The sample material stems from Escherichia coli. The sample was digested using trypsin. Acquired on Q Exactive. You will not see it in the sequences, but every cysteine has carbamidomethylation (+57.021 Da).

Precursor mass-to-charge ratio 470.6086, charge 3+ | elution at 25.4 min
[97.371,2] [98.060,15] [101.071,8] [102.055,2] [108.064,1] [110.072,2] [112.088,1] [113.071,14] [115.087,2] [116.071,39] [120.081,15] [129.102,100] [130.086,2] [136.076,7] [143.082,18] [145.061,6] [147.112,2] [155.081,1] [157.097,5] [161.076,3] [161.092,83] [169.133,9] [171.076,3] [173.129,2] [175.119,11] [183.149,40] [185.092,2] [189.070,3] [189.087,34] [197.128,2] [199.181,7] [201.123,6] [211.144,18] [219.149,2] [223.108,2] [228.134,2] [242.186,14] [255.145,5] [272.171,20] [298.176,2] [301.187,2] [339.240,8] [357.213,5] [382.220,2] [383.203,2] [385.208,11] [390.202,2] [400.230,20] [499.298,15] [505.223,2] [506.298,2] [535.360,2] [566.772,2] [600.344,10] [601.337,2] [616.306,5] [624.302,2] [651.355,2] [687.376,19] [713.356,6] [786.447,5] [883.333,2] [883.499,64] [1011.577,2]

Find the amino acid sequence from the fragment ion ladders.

Taking the precursor at m/z 470.6086 with its charge of 3+, we get a neutral mass of 1408.804 Da.

y series, read from the C-terminus, starting from water plus a proton (19.018):
y1 175.119: +156.101 = R
y2 272.171: +97.052 = P
y3 400.230: +128.059 = Q
y4 499.298: +99.068 = V
y5 600.344: +101.046 = T
y6 687.376: +87.032 = S
y7 786.447: +99.071 = V
y8 883.499: +97.052 = P
Delta (MH+ - last y): 526.31 = an unread stretch

Combined: <526.31>PVSTVQPR. These steps give only the mass of each gap.

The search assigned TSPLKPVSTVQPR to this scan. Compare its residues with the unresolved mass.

TSPLK accounts for the 526.31 gap (calc. 526.311).
Calculated mass 1408.804 Da; observed 1408.804 Da.

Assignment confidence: 0.99
Identified fragments: a2 at 161.092, y8 at 883.499, internal-PL-CO at 183.149, b2 at 189.087, y2 at 272.171, y3 at 400.230, y6 at 687.376, internal-PL at 211.144, y4 at 499.298, internal-LK at 242.186, y1 at 175.119, internal-PVST at 385.208, y5 at 600.344, internal-PV-CO at 169.133, internal-PLK at 339.240, immonium Q at 101.071, internal-TV at 201.123, y7 at 786.447, internal-SP-CO at 157.097, y2-NH3 at 255.145, b2-H2O at 171.076, internal-PV at 197.128, internal-SPL at 298.176, internal-SP at 185.092, y3-NH3 at 383.203, y3-H2O at 382.220, internal-VQ at 228.134, internal-TV-CO at 173.129, internal-PLKPV at 535.360, y9^2+ at 506.298, immonium R-NH3 at 112.088